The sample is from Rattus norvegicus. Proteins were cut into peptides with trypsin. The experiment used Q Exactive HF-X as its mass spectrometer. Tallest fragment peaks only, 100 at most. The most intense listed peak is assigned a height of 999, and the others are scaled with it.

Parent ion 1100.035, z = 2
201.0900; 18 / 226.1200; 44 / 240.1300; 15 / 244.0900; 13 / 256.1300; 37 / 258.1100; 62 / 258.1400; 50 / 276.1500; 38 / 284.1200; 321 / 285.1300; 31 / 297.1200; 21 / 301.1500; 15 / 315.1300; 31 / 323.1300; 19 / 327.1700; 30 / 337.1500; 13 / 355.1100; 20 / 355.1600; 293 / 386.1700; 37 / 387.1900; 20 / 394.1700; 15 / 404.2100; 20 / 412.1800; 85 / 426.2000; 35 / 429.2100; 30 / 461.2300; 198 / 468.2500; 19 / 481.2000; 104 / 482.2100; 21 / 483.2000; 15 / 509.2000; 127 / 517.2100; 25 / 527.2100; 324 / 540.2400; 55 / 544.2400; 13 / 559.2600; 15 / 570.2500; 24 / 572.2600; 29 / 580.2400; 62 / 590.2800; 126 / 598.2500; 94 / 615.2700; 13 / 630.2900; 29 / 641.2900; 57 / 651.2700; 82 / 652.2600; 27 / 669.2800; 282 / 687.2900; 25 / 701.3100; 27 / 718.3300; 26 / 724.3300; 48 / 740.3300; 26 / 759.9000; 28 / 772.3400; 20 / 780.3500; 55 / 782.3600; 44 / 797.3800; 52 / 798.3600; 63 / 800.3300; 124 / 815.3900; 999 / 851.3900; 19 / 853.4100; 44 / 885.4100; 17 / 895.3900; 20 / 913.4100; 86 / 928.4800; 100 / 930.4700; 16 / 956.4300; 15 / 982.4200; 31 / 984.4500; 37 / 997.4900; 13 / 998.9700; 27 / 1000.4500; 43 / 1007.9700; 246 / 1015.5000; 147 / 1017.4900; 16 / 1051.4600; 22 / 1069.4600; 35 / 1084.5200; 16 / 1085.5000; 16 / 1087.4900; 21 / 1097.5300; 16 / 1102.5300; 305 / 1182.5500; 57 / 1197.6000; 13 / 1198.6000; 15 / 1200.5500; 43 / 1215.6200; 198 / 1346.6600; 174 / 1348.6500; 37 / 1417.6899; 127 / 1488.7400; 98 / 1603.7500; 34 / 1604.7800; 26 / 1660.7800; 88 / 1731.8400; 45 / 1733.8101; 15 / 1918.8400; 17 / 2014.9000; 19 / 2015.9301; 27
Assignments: 276.15 is y2 +EK, 404.21 is y3 +Q, 461.23 is y4 +G, 590.28 is y5 +E, 718.33 is y6 +Q, 815.39 is y7 +P, 928.48 is y8 +L, 1015.50 is y9 +S, 1102.53 is y10 +S, 1215.62 is y11 +L, 1346.66 is y12 +M, 1417.69 is y13 +A, 1488.74 is y14 +A, 1603.75 is y15 +D, 1660.78 is y16 +G, 1731.84 is y17 +A, 2014.90 is y20 +PGE, 1007.97 is y20²⁺, 468.25 is b5, 782.36 is b9, 853.41 is b10 +A, 984.45 is b11 +M, 1097.53 is b12 +L, 258.14 is y2-H2O, 387.19 is y3-NH3, 572.26 is y5-H2O, 701.31 is y6-NH3, 797.38 is y7-H2O, 798.36 is y7-NH3, 997.49 is y9-H2O, 1084.52 is y10-H2O, 1085.50 is y10-NH3, 1197.60 is y11-H2O, 1198.60 is y11-NH3, 998.97 is y20-H2O²⁺, 226.12 is internal PQ, 244.09 is internal AGD, 258.11 is internal QE, 297.12 is internal QEG-H2O, 315.13 is internal QEG, 337.15 is internal PQE-H2O, 355.16 is internal PQE, 412.18 is internal PQEG, 527.21 is internal PGEAGD, 540.24 is internal PQEGQ, 669.28 is internal PQEGQE
Leading candidate: AIPGEAGDAAMLSSLPQEGQEK
Estimated confidence: 99%
Modified residues: none | Elemental formula: C92H151N25O35S | Backbone bonds with an ion: 17 of 21 | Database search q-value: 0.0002 | Protein match: Regulator of microtubule dynamics protein 3 (Rmdn3, Q66H15) | Order not fixed by the main ion series: A1-I2, P3-E5, E21-K22